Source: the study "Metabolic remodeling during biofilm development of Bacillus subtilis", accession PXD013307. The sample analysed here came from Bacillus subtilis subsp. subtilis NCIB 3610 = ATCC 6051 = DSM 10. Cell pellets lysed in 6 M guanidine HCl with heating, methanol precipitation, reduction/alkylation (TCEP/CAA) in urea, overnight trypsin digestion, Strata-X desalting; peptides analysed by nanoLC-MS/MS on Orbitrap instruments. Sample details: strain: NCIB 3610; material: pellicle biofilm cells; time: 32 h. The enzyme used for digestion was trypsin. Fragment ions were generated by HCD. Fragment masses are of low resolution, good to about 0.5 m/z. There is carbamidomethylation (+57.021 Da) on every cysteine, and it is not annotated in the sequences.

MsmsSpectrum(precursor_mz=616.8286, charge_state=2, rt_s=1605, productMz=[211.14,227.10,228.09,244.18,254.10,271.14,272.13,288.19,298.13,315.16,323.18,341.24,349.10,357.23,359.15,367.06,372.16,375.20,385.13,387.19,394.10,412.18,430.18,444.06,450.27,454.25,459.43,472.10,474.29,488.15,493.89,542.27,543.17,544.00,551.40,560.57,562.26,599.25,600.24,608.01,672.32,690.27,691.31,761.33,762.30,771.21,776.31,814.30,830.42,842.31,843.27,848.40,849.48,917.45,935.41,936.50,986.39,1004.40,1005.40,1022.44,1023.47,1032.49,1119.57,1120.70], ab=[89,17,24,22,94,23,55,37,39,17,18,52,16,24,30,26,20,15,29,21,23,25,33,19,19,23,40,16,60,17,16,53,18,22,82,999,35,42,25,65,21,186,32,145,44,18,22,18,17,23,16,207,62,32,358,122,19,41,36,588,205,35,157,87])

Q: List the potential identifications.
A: IPSSSAESSVIR
ID confidence: confident, 99%
Other contenders: none

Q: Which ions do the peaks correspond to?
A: y(2) = 288.19; y(3) = 387.19; y(4) = 474.29; y(6) = 690.27; y(7) = 761.33; y(8) = 848.40; y(9) = 935.41; y(10) = 1022.44; y(11) = 1119.57; y(11)^2 = 560.57; b(2) = 211.14; b(3) = 298.13; b(4) = 385.13; y(2)-NH3 = 271.14; y(8)-H2O = 830.42; y(10)-H2O = 1004.40; y(11)-H2O^2 = 551.40; b(4)-H2O = 367.06; b(5)-H2O = 454.25; a(4) = 357.23; y(6) iso1 = 691.31; y(7) iso1 = 762.30; y(8) iso1 = 849.48; y(9) iso1 = 936.50; y(10) iso1 = 1023.47; y(11) iso1 = 1120.70

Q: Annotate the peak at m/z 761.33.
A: What appears at m/z 761.33 is y(7), namely the last 7 residues (AESSVIR), charge 1+.

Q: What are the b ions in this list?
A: b2, b3 and b4.

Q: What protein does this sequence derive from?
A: Lon protease 1 (lon1, P37945), residues 279 to 290.